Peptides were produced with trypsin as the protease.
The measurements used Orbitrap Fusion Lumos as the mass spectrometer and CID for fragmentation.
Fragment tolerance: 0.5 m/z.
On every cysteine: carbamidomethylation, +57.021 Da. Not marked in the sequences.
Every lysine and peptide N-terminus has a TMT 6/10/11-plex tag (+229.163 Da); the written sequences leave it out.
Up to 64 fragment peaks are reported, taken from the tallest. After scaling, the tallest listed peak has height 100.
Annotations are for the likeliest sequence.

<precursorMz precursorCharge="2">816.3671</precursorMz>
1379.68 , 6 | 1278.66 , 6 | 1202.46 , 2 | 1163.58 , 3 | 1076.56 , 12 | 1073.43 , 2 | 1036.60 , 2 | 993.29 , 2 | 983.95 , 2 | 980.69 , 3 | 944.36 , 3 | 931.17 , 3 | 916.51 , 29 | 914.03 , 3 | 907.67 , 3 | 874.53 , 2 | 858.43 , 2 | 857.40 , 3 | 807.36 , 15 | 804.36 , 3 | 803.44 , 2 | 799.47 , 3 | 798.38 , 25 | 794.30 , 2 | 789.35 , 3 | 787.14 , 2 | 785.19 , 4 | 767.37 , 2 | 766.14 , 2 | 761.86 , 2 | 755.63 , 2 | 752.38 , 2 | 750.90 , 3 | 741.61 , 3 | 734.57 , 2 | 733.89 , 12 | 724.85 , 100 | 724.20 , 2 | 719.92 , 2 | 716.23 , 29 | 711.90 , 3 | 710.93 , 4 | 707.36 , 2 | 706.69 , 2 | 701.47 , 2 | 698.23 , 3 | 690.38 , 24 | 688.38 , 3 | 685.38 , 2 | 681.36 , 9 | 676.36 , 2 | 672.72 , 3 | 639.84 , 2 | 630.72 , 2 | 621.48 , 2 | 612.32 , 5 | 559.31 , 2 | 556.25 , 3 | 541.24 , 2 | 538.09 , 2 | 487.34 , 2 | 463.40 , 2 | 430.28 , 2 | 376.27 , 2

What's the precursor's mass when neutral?
It is 1630.720 Da, since (m/z − 1.00728) × 2 gives that value.

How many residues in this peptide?
12 residues in total.

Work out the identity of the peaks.
556.25 [y_5], 716.23 [y_6], 944.36 [y_8], 1202.46 [y_10], 430.28 [b_2], 559.31 [b_3], 688.38 [b_4], 803.44 [b_5], 916.51 [b_6], 1076.56 [b_7], 1163.58 [b_8], 1278.66 [b_9], 1379.68 [b_10], 698.23 [y_6-H2O], 541.24 [b_3-H2O], 807.36 [precursor-H2O^2+]

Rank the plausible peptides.
SLEEDICSDTSF
Posterior probability: 0.99

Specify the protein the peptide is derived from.
Annexin A4 (Anxa4, P55260), residues 135 to 146.